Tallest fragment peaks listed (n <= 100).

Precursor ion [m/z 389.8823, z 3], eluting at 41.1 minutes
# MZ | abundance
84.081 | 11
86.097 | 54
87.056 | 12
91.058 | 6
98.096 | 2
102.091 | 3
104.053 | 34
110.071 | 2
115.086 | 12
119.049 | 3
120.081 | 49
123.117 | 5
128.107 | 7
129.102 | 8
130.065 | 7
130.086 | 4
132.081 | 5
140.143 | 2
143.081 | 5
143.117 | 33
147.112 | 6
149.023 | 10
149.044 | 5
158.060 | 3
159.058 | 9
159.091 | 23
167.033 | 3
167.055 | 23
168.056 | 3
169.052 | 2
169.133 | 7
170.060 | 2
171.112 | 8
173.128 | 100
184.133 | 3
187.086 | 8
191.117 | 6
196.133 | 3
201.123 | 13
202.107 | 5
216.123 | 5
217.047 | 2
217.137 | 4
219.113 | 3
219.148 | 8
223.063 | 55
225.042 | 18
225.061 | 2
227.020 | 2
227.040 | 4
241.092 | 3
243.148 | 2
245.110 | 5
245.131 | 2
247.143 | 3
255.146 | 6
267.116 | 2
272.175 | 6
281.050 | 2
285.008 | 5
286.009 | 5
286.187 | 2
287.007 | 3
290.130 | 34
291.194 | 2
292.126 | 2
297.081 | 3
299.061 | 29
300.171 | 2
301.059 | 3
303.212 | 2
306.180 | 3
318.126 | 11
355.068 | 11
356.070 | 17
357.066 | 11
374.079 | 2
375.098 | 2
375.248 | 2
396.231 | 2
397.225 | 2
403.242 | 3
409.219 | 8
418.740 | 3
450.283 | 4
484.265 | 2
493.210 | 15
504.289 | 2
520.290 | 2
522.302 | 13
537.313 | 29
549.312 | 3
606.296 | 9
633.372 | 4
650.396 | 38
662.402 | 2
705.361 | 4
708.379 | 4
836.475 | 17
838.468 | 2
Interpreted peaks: 147.112 y_1 +K, 303.212 y_2 +R, 450.283 y_3 +F, 537.313 y_4 +S, 650.396 y_5 +L, 836.475 y_6 +W, 418.740 y_6^2, 484.265 y_7^2 +M, 201.123 b_2 +SL, 129.102 y_1-H2O, 130.086 y_1-NH3, 286.187 y_2-NH3, 520.290 y_4-NH3, 633.372 y_5-NH3, 173.128 a_2, 217.137 internal LM-CO, 245.131 internal LM, 272.175 internal WL-CO, 290.130 internal MW-CO, 300.171 internal WL, 318.126 internal MW, 504.289 internal LSFR, 84.081 immonium K-NH3, 86.097 immonium L/I, 104.053 immonium M, 120.081 immonium F, 159.091 immonium W
Best candidate: SLMWLSFRK
Estimated probability: 99%
Formula: C55H86N14O12S | Calculated mass: 1166.6270 Da | Explained intensity: 49% | Bond coverage: 7 of 8 | Source protein: Vitamin K epoxide reductase complex subunit 1 (VKORC1, Q9BQB6) | Taxon: Homo sapiens | Measured neutral mass: 1166.625 Da

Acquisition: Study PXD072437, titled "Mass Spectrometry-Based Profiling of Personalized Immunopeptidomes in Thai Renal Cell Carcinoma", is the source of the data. Taxon: Homo sapiens. The sample: material: kidney tumour tissue; clinical group: renal cell carcinoma; extract: HLA class I immunopeptides (W6/32 immunoprecipitation); fraction: 7. Sample preparation did not include digestion with a protease. What were the spectra measured on? Q Exactive HF.